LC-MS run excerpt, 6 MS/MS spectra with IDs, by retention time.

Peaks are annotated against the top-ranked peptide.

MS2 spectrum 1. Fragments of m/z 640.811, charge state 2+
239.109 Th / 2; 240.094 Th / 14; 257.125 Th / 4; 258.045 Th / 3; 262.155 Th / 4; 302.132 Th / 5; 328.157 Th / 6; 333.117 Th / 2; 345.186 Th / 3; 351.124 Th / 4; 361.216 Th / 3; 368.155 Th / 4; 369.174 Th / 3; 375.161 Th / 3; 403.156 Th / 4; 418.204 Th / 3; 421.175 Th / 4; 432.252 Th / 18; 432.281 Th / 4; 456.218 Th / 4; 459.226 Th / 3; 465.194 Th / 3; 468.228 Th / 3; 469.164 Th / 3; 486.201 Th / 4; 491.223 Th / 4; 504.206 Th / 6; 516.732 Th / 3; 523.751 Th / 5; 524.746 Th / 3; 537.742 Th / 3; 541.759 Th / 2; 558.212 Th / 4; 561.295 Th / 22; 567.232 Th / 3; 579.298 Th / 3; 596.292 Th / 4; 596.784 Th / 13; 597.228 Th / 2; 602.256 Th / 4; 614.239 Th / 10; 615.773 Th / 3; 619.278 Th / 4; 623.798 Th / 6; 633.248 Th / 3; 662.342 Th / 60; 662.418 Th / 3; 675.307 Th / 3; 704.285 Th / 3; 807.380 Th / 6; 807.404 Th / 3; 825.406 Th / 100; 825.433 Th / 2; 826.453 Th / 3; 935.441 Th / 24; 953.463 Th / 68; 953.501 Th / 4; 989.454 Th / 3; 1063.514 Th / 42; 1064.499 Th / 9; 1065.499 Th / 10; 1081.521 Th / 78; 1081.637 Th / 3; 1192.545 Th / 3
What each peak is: 361.22 = y3; 432.25 = y4; 561.30 = y5; 662.34 = y6; 825.41 = y7; 953.46 = y8; 1081.52 = y9; 328.16 = b3; 456.22 = b4; 619.28 = b5; 807.40 = y7-H2O; 935.44 = y8-H2O; 468.23 = y8-H2O^2+; 1063.51 = y9-H2O; 1064.50 = y9-NH3; 1192.55 = y10-NH3; 596.29 = y10-H2O^2+; 596.78 = y10-NH3^2+; 602.26 = b5-NH3; 257.13 = internal-QQ; 302.13 = internal-TEA; 465.19 = internal-YTEA; 1065.50 = y9-NH3 isotope
Putative IDs:
1. AQQQYTEAVSR (prob. 0.99)
Neutral mass: 1279.607 Da

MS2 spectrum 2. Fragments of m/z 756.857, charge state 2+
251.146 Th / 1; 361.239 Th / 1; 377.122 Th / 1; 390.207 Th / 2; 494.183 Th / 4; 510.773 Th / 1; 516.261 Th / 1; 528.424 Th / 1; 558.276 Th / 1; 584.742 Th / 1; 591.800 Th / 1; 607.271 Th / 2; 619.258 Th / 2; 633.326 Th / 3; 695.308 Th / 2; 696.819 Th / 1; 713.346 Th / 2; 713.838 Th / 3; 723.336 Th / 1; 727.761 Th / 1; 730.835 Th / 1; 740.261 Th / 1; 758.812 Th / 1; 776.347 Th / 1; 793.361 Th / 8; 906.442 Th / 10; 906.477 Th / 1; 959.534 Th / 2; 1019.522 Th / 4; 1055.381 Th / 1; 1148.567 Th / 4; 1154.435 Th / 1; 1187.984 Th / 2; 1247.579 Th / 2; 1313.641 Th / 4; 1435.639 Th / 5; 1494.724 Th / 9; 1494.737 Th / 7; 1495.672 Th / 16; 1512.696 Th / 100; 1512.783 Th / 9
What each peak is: 390.21 = y3; 633.33 = y5; 793.36 = y6; 906.44 = y7; 1019.52 = y8; 1148.57 = y9; 713.35 = y11^2+; 494.18 = b4; 607.27 = b5; 776.35 = y6-NH3; 1512.70 = p
Putative IDs:
1. SNYELLC[Carbamidomethyl]KDNTR (prob. 0.99)
Neutral mass: 1511.699 Da

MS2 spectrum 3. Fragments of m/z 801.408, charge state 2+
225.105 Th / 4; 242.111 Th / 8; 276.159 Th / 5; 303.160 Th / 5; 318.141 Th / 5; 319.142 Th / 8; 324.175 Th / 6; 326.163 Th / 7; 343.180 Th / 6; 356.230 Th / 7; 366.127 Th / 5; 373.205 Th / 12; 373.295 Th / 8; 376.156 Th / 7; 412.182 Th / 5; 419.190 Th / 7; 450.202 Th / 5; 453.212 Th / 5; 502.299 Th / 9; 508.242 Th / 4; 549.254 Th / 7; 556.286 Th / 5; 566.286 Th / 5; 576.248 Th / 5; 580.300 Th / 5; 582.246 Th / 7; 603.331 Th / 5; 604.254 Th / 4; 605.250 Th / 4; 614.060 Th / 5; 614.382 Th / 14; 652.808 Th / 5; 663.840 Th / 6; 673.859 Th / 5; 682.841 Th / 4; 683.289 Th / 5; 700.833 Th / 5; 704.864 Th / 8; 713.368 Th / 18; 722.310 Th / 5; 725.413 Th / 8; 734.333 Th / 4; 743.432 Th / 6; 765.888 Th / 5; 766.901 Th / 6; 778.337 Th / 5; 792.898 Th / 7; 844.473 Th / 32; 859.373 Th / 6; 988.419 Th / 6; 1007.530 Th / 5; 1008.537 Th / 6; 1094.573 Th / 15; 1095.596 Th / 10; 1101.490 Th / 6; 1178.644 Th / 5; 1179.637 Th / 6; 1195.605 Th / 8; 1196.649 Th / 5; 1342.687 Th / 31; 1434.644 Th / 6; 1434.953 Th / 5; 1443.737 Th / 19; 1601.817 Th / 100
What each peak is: 276.16 = y2; 373.21 = y3; 614.38 = y5; 743.43 = y6; 844.47 = y7; 1007.53 = y8; 1094.57 = y9; 1195.61 = y10; 1342.69 = y11; 1443.74 = y12; 765.89 = y13^2+; 508.24 = b5; 859.37 = b8; 988.42 = b9; 1101.49 = b10; 663.84 = b12^2+; 725.41 = y6-H2O; 713.37 = y12-H2O^2+; 242.11 = b3-H2O; 792.90 = p-NH3^2+; 1008.54 = y8 isotope
Putative IDs:
1. ASTFTSYTELKPEK (prob. 0.99)
Neutral mass: 1600.801 Da

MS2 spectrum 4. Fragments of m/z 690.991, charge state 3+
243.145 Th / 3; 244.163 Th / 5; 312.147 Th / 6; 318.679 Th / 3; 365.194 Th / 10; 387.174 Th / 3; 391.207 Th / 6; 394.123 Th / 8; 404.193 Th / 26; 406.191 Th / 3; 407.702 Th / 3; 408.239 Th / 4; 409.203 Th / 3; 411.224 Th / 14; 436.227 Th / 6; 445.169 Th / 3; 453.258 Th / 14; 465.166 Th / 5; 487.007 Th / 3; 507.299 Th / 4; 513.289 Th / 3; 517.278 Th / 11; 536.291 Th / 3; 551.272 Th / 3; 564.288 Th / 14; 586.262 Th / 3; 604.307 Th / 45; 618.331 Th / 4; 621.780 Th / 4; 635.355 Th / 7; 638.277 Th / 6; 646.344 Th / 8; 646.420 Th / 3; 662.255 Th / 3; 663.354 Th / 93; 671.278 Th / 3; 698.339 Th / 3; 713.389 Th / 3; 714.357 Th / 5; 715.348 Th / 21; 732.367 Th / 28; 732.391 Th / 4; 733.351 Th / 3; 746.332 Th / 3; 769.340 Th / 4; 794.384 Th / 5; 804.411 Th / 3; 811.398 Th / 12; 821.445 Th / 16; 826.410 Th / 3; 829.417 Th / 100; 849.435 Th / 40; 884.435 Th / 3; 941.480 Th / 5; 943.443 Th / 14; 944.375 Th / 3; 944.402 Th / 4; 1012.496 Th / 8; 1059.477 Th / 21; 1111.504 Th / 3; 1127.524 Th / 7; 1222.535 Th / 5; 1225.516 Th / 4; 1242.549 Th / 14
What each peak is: 244.16 = y2; 404.19 = y3; 517.28 = y4; 604.31 = y5; 732.37 = y6; 829.42 = y7; 1059.48 = y9; 1222.54 = y10; 943.44 = y15^2+; 436.23 = b4; 564.29 = b5; 663.35 = b6; 849.44 = b7; 1012.50 = b8; 1127.52 = b9; 1242.55 = b10; 621.78 = b10^2+; 387.17 = y3-NH3; 714.36 = y6-H2O; 715.35 = y6-NH3; 811.40 = y7-H2O; 1225.52 = b10-NH3; 769.34 = b13-NH3^2+; 536.29 = a5; 635.36 = a6; 365.19 = internal-HQV; 394.12 = internal-YDD; 551.27 = internal-HQVW; 586.26 = internal-PQSIC[Carbamidomethyl]
Putative IDs:
1. GQIHQVWYDDPQSIC[Carbamidomethyl]PK (prob. 0.99)
Neutral mass: 2069.951 Da

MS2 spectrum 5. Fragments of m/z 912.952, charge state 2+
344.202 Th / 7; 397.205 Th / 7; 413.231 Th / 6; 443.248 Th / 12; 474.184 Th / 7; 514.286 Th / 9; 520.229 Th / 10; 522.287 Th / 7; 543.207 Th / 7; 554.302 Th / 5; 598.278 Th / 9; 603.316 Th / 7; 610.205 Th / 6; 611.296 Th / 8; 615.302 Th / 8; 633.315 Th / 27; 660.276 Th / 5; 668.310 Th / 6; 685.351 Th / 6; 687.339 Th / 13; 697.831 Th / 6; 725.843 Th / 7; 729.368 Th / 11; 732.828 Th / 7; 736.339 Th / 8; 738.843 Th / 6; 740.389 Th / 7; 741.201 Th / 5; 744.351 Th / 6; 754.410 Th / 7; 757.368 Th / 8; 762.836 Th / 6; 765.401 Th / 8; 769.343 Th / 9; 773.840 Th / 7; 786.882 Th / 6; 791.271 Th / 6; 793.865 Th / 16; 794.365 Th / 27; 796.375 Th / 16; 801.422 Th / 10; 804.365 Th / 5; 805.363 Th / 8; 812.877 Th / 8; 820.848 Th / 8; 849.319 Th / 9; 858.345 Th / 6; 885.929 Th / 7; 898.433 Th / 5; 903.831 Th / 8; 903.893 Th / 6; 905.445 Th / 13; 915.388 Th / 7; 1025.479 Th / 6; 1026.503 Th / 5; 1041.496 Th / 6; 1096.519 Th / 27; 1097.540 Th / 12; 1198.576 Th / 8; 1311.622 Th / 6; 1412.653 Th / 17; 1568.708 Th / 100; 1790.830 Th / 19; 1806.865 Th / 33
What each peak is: 520.23 = y4; 633.32 = y5; 796.38 = y6; 1025.48 = y8; 1096.52 = y9; 1311.62 = y11; 1412.65 = y12; 413.23 = b4; 514.29 = b5; 729.37 = b7; 615.30 = y5-H2O; 697.83 = y12-H2O^2+; 611.30 = b6-NH3; 443.25 = internal-LEVT
Putative IDs:
1. ALEVTNTAQTYIEESR (prob. 0.90)
Neutral mass: 1823.889 Da

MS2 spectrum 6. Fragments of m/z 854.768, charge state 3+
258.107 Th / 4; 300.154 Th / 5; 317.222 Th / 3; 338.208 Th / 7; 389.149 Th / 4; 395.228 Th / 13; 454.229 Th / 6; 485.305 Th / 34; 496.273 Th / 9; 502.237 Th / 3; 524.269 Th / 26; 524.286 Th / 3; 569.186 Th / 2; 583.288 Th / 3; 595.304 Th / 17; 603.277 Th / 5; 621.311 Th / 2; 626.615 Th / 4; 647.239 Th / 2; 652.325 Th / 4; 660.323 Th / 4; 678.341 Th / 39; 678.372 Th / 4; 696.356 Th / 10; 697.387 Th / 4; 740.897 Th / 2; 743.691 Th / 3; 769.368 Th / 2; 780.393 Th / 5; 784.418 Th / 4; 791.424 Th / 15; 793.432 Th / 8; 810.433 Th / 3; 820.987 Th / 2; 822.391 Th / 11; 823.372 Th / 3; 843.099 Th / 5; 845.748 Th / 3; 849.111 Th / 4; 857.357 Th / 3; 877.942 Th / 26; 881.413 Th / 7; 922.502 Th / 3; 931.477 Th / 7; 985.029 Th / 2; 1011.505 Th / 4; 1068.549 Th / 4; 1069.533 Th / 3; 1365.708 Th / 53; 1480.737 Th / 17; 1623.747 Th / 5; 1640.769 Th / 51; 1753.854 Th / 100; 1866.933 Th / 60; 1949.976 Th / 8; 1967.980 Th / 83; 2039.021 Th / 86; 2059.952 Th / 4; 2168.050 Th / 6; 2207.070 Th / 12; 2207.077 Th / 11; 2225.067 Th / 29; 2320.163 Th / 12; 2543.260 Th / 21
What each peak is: 317.22 = y3; 485.31 = y5; 697.39 = y7; 784.42 = y8; 931.48 = y9; 1068.55 = y10; 1365.71 = y13; 1480.74 = y14; 1640.77 = y15; 1753.85 = y16; 1866.93 = y17; 1967.98 = y18; 2039.02 = y19; 2168.05 = y20; 2225.07 = y21; 338.21 = b3; 395.23 = b4; 524.27 = b5; 595.30 = b6; 696.36 = b7; 1623.75 = y15-NH3; 1949.98 = y18-H2O; 1011.51 = y19-NH3^2+; 2207.08 = y21-H2O; 2320.16 = y22-H2O; 678.34 = b7-H2O; 791.42 = b8-H2O; 2059.95 = b19-H2O; 496.27 = a5; 258.11 = internal-GEA; 300.15 = internal-LGE; 389.15 = internal-IC[Carbamidomethyl]D
Putative IDs:
1. [Gln->pyro-Glu]-QLLGEATIIC[Carbamidomethyl]DPSLHFSPDPAGIK (prob. 0.99)
Neutral mass: 2561.282 Da

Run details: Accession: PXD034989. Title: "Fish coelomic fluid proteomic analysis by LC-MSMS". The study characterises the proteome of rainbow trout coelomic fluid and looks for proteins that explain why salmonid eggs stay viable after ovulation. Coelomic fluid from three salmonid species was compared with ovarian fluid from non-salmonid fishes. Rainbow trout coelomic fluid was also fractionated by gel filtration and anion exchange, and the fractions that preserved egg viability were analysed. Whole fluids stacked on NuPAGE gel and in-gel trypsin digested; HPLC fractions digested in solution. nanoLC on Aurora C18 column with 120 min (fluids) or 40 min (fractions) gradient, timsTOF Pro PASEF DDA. Enzymatic digestion was performed using trypsin. Recorded on timsTOF Pro.